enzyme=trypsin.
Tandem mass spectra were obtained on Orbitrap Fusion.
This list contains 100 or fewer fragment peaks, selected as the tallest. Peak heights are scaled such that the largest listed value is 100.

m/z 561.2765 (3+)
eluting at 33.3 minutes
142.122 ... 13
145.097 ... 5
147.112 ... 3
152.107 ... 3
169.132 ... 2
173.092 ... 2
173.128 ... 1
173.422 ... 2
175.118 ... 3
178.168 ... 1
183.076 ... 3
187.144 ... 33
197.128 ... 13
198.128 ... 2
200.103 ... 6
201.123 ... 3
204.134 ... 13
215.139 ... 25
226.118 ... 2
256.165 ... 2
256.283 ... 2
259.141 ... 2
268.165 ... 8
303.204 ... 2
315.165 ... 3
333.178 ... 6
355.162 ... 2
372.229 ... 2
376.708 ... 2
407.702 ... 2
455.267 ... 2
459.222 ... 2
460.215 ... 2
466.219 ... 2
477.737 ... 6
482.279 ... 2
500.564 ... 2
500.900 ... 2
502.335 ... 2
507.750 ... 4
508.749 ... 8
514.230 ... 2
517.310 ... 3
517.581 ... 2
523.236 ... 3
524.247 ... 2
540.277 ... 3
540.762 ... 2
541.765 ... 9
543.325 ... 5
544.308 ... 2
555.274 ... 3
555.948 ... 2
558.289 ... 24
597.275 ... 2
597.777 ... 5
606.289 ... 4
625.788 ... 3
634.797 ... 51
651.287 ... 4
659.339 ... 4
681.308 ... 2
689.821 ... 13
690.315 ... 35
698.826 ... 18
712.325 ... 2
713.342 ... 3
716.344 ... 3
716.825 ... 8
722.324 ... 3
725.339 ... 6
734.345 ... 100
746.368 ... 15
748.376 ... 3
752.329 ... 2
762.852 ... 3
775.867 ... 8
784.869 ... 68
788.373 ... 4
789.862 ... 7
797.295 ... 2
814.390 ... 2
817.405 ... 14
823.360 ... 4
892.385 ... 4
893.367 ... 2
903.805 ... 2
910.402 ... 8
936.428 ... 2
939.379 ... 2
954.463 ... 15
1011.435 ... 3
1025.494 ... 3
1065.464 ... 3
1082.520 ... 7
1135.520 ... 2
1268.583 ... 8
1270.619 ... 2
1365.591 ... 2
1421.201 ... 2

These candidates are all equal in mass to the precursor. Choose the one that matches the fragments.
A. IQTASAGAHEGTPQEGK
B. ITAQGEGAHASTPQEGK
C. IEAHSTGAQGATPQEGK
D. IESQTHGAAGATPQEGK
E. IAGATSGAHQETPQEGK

Which one? B, ITAQGEGAHASTPQEGK. b and y ion matches: 9 for A, 19 for B, 7 for C, 6 for D and 9 for E.

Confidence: 0.99
What each peak is: 734.345 is y15++, 784.869 is y16++, 634.797 is y13++, 690.315 is y14-NH3++, 187.144 is a2, 215.139 is b2, 558.289 is y5, 698.826 is y14++, 954.463 is y9, 746.368 is y7, 817.405 is y8, 197.128 is b2-H2O, 204.134 is y2, 689.821 is y14-H2O++, 541.765 is y11++, 1268.583 is y13, 268.165 is b3-H2O, 775.867 is y16-H2O++, 1082.520 is y11, 725.339 is y15-H2O++, 200.103 is internal AQ, 333.178 is y3, 477.737 is y9++, 597.777 is y12-NH3++, 145.097 is internal TA-CO, 659.339 is y6, 606.289 is y12++, 540.277 is y5-H2O, 315.165 is y3-H2O, 1025.494 is y10, 625.788 is y13-H2O++, 555.274 is p-H2O+++, 147.112 is y1, 173.092 is internal TA, 597.275 is y12-H2O++, 355.162 is internal PQE, 466.219 is y14+++, 460.215 is b10-NH3++, 226.118 is internal PQ